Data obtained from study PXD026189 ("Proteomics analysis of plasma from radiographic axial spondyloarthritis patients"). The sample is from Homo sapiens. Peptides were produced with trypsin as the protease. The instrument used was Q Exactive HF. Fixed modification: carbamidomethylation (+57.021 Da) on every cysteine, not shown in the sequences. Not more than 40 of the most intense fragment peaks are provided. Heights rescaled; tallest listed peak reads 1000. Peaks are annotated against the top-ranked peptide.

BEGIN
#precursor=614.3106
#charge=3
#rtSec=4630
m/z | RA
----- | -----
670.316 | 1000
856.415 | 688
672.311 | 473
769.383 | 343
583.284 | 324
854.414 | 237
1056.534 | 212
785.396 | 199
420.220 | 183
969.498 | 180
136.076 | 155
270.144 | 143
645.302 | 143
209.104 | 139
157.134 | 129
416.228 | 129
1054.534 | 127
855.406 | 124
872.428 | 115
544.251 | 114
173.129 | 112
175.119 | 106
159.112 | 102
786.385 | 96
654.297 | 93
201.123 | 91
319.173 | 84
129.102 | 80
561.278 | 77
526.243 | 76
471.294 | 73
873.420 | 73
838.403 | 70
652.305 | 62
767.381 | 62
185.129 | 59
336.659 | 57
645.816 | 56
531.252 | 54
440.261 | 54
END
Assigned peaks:
136.076 → Y immonium
173.129 → internal IS-CO
175.119 → y1
201.123 → internal IS
209.104 → b2
319.173 → y3
336.659 → b6^2+
420.220 → y4
526.243 → b5-H2O
544.251 → b5
583.284 → y5
652.305 → y6-H2O
654.297 → b6-H2O
670.316 → y6
672.311 → b6
767.381 → b7-H2O
769.383 → y7
785.396 → b7
838.403 → y8-H2O
854.414 → b8-H2O
855.406 → b8-NH3
856.415 → y8
872.428 → b8
969.498 → y9
1054.534 → b10-H2O
1056.534 → y10
Leading candidate: AHTSFQISLSVSYTGSR
Confidence: confident, 99%
Close rivals: nothing close
Modified residues: none | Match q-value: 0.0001 | From protein: Alpha-2-macroglobulin (A2M, P01023) | Location: 1357-1373 | Organism: Homo sapiens